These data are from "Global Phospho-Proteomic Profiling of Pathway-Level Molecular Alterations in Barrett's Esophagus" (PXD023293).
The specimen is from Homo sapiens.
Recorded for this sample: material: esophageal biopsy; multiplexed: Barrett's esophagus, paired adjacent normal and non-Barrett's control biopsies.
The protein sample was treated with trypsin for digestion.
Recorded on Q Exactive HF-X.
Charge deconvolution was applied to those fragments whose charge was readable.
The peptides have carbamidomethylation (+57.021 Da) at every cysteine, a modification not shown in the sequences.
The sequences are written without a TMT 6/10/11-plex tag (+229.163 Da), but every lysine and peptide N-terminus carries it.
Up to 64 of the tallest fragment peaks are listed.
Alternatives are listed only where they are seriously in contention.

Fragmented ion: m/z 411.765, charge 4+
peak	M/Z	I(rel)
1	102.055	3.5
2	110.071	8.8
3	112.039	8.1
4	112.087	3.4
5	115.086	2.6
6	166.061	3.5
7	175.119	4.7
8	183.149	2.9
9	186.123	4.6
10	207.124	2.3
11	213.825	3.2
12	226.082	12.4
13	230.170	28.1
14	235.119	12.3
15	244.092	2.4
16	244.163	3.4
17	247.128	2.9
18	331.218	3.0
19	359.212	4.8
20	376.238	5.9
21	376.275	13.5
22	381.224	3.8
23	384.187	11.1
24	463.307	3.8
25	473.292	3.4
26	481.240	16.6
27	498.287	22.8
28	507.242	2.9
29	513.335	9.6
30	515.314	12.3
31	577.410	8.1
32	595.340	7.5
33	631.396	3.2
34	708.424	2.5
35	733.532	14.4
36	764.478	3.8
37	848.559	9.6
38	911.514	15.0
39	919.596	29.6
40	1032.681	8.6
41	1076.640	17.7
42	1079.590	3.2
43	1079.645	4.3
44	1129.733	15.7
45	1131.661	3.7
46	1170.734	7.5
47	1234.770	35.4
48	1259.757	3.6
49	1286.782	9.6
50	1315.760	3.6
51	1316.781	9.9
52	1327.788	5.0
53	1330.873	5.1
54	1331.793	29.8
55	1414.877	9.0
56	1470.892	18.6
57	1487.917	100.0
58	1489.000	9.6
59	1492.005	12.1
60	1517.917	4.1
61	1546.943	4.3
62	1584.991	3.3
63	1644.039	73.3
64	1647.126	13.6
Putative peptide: ERPLADKK
Probability correct: 99%
Alternative assignments: -
Chemical formula: C65[13C]12H133N16[15N]3O19
Matched intensity: 37%
Bonds covered: 7 of 7
Protein's organism: Homo sapiens
Residues whose order the peaks leave open: none
Assigned peaks: {"102.06": "immonium E", "112.09": "immonium R-NH3", "230.17": "tag ion", "331.22": "a1", "359.21": "b1", "376.28": "y1", "498.29": "b2-NH3", "515.31": "b2", "595.34": "b3-NH3", "708.42": "b4-NH3", "733.53": "y2", "848.56": "y3", "911.51": "b6", "919.60": "y4", "1032.68": "y5", "1129.73": "y6", "1644.04": "precursor"}